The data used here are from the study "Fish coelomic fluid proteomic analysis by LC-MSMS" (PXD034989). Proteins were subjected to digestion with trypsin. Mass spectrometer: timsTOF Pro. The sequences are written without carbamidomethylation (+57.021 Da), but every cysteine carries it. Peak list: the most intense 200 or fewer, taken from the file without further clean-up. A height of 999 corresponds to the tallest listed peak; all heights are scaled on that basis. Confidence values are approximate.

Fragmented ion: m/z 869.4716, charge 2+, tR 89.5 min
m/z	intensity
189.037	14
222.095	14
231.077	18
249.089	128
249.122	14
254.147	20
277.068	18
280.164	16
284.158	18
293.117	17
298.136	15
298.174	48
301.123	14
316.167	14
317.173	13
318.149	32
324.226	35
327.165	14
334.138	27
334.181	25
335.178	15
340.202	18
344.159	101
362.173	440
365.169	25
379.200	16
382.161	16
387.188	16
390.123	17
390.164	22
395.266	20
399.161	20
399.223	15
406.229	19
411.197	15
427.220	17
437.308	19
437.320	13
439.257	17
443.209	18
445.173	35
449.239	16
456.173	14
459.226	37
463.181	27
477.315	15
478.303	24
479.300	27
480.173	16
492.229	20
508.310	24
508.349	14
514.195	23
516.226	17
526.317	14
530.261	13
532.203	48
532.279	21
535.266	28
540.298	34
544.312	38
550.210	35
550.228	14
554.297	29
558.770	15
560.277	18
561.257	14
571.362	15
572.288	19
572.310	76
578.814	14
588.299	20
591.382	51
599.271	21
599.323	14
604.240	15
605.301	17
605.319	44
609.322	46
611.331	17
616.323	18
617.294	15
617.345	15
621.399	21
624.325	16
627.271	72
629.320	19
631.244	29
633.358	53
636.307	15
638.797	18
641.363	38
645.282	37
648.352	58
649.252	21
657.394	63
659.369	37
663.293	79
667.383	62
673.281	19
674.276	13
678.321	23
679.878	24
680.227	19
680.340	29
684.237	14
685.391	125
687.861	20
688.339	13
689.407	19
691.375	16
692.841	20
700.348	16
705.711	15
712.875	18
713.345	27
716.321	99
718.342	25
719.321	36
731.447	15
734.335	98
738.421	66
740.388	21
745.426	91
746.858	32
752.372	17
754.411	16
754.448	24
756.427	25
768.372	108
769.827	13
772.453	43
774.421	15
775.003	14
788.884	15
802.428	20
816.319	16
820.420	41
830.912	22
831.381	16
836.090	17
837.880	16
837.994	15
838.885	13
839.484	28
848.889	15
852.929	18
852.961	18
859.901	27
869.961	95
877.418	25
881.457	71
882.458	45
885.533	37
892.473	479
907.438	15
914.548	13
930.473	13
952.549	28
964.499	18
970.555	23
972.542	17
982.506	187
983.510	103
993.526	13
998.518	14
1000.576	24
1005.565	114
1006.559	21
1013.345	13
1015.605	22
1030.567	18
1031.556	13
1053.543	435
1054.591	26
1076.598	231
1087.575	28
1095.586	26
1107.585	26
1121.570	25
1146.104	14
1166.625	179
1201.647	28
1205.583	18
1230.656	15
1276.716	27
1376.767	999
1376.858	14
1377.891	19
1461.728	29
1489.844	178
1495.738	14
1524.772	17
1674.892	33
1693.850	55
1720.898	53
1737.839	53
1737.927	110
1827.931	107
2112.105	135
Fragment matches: y4 at 492.229; y6 +YL at 768.372; y7 +L at 881.457; y8 +T at 982.506; y9 +A at 1053.543; y10 +I at 1166.625; y12 +PL at 1376.767; y13 +L at 1489.844; y13^2 at 745.426; b2 +M(ox)T at 249.089; b3 +L at 362.173; b4 +P at 459.226; b5 +L at 572.310; b6 +I at 685.391; b7 +A at 756.427; b9 +TL at 970.555; y8-H2O at 964.499; y12-H2O^2 at 679.878; b2-H2O at 231.077; b3-CH4SO at 298.174; b3-H2O at 344.159; b5-CH4SO at 508.310; b5-H2O at 554.297; b6-H2O at 667.383; b7-H2O at 738.421; b9-H2O at 952.549; a3 at 334.181; a5 at 544.312; a6 at 657.394; precursor at 1737.927; int. LPL at 324.226; int. PLIA at 395.266; int. LPLI at 437.308; int. ATLY at 449.239; y7 M+1 at 882.458; y8 M+1 at 983.510
Candidate sequences:
- M(ox)TLPLIATLYLDETK (prob. 0.99)
PTMs: oxidation on M1
Formula: C79H132N16O25S
Cleavages seen: 9 of 14
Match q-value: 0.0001
Observed mass: 1736.929 Da
Order not fixed by the main ion series: M1-T2, Y10-L11, D12-K15